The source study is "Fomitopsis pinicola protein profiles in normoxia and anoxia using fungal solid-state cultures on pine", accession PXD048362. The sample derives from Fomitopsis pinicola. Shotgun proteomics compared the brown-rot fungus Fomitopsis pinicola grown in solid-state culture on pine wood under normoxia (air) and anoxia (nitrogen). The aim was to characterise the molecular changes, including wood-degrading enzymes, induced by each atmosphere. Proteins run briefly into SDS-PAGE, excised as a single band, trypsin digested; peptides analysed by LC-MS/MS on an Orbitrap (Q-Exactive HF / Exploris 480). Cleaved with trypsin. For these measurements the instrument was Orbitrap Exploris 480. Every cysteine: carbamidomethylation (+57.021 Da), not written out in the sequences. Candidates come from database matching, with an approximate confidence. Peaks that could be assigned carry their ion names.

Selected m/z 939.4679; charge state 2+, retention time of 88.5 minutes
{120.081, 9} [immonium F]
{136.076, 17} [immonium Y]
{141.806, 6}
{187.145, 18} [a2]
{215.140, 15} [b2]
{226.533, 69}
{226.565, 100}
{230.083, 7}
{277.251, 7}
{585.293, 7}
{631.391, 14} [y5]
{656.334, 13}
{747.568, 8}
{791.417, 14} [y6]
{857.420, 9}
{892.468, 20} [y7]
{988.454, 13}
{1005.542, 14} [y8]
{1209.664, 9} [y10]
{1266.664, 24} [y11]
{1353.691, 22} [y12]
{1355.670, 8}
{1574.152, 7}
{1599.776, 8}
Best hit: TLYM(+15.99)SGGFLTCPIVFR
Posterior probability: 0.99
Mods: oxidation on M4
Calculated monoisotopic mass: 1876.9216 Da
Explained intensity: 40%
Bond coverage: 8 of 15
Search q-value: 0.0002
Residues the ladder does not order: T1-L2, Y3-M4, G7-F8, P12-R16